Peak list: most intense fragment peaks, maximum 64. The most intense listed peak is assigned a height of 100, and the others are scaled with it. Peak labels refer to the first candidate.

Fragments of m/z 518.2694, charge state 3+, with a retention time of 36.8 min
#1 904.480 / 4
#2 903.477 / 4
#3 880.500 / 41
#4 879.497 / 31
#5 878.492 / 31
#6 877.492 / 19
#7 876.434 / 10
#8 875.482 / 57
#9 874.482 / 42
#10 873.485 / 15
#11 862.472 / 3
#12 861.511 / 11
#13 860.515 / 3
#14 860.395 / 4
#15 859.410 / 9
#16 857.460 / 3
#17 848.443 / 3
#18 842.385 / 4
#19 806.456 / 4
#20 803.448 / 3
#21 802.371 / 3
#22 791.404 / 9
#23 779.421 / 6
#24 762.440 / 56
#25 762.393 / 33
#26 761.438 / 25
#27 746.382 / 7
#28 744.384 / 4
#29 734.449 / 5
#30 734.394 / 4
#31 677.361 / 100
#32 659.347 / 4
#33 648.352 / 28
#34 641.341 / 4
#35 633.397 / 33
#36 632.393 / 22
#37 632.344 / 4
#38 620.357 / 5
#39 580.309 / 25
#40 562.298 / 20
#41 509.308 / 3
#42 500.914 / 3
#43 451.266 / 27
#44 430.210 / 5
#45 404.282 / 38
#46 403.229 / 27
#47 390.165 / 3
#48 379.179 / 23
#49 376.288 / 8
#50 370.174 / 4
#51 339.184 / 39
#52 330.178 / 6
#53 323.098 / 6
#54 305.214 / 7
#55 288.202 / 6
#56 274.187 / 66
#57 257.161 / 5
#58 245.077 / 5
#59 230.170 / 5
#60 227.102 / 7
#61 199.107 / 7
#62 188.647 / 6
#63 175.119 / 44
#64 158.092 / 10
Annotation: 677.361: y5, 175.119: y1, 339.184: y5²⁺, 404.282: b1, 762.393: b4, 648.352: b3, 451.266: y3, 580.309: y4, 562.298: y4-H2O, 876.434: b5, 158.092: y1-NH3, 859.410: b5-NH3, 791.404: y6, 376.288: a1, 199.107: internal PE-CO, 227.102: internal PE, 305.214: tag ion, 288.202: y2, 330.178: y5-H2O²⁺, 245.077: internal DE, 620.357: a3, 659.347: y5-H2O, 744.384: b4-H2O, 390.165: internal PEY, 848.443: a5
Peptide call: (+304.21)-VDENNPEYLR [very high, 99%]
PTMs: a TMTpro tag on the N-terminus | Mass error: +0.6 ppm | Bonds covered: 8 of 9 | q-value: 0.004 | Organism: Mus musculus | Observed mass: 1551.786 Da | Residues whose order the peaks leave open: D2-E3

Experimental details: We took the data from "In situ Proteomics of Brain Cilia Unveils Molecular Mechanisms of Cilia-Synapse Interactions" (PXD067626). Sample source (organism): Mus musculus. Sample details: extract: streptavidin-enriched biotinylated proteins; fraction: fraction 1. Peptides were produced with trypsin as the protease. The fragments were produced by HCD.